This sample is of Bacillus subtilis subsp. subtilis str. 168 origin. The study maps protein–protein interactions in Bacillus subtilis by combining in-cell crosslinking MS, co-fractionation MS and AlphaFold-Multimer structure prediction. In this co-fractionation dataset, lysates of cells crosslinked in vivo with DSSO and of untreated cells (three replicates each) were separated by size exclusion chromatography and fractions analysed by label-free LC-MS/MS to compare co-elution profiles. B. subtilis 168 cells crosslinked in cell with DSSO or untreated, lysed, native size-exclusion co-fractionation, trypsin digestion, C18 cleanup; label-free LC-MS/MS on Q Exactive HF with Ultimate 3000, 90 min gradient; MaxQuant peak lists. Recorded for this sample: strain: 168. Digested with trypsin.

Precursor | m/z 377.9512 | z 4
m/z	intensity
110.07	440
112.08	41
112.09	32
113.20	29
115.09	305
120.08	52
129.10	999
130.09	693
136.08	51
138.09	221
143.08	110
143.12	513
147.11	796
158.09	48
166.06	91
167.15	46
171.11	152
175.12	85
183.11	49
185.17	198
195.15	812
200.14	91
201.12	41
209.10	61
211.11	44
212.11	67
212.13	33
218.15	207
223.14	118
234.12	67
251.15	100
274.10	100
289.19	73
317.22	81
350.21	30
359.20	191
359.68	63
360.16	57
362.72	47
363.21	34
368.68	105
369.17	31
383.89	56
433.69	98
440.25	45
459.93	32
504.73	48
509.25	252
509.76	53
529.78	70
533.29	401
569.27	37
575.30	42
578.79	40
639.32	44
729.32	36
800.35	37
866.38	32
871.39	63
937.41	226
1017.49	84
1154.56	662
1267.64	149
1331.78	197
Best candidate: AAVIHANREEEAAK, 99%
Calculated monoisotopic mass: 1507.7743 Da | Mass error: +0.9 ppm | Explained intensity: 49% | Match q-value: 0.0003 | Protein: Protein DegV (degV, P32436) | Precursor neutral mass: 1507.776 Da | Residues whose order the peaks leave open: A6-E11
Peaks accounted for: y1-H2O at 129.10 | y1 at 147.11 | y1-NH3 at 130.09 | y10 at 1154.56 | H immonium at 110.07 | a2 at 115.09 | y9²⁺ at 509.25 | y2 at 218.15 | y11 at 1267.64 | b2 at 143.08 | y2-H2O at 200.14 | y9 at 1017.49 | y3 at 289.19 | y2-NH3 at 201.12 | y10-NH3²⁺ at 569.27 | R-NH3 immonium at 112.09